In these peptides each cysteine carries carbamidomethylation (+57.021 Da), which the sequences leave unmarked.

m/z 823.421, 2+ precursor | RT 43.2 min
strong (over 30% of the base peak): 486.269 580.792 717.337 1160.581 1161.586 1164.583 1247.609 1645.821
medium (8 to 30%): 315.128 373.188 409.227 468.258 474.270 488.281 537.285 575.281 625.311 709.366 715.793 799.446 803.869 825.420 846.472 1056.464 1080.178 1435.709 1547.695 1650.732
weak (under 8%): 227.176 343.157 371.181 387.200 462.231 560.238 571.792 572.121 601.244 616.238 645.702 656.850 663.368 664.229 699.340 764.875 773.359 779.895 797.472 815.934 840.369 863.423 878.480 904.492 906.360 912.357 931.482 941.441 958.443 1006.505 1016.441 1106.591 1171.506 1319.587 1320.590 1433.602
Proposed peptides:
1. VLWSPGCGTLSEIAR (confident, 99%)
Modified residues: only the fixed ones | Formula: C72H116N20O22S | Bonds covered: 7 of 14 | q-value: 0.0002 | Protein match: 2-dehydro-3-deoxyphosphogluconate aldolase / (4S)-4-hydroxy-2-oxoglutarate aldolase (SAMN05444388_10715, A0A1M6YIA2) | Protein's organism: Flavobacterium johnsoniae
Annotation:
- 488.281: y4
- 846.472: y8
- 1006.505: y9
- 1160.581: y11
- 580.792: y11(2+)
- 1247.609: y12
- 717.337: y13(2+)
- 486.269: b4
- 958.443: b9
- 571.792: y11-18(2+)
- 764.875: y14-18(2+)
- 468.258: b4-18

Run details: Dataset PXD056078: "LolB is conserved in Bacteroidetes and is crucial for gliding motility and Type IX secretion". organism=Flavobacterium johnsoniae. Proteins were subjected to digestion with trypsin. Tandem mass spectra were obtained on timsTOF Pro.